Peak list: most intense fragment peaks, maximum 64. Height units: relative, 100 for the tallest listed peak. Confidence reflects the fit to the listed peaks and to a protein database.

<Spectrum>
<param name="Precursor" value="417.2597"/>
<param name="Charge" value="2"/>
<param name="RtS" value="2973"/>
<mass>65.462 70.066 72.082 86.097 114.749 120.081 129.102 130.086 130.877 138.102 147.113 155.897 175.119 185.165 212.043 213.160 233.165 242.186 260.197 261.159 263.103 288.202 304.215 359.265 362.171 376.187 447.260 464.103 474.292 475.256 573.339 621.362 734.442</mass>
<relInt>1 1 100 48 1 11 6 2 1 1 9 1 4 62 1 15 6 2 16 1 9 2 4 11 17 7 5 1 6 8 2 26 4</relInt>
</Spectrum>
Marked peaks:
72.082	V immonium
185.165	a2
86.097	L/I immonium
621.362	y5
362.171	internal-FDV
260.197	y2
213.160	b2
359.265	y3
120.081	F immonium
263.103	internal-FD
147.113	y1
475.256	b4
376.187	internal-LFD
233.165	internal-LF-CO
129.102	y1-H2O
474.292	y4
447.260	a4
734.442	y6
130.086	y1-NH3
242.186	y2-H2O
261.159	internal-LF
Proposed sequence: VLFDVLK
ID confidence: almost certain
Mods: none
Molecular formula: C41H68N8O10
Explained intensity: 95%
Source protein: Uncharacterized protein sll0936 (sll0936, P72861)
Protein positions: 109-115
Taxon: Synechocystis sp.
Measured neutral mass: 832.505 Da
Order not fixed by the main ion series: none

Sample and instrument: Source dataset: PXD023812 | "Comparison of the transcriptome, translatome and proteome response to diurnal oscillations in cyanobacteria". Taxon: Synechocystis sp. PCC 6803 substr. GT-I. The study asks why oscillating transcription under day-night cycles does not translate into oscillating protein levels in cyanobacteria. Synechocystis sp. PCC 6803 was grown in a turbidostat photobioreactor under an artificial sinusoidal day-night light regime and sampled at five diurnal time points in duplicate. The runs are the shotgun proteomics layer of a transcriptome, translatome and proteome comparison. enzyme=trypsin. MS instrument: Q Exactive HF | fragmentation: HCD.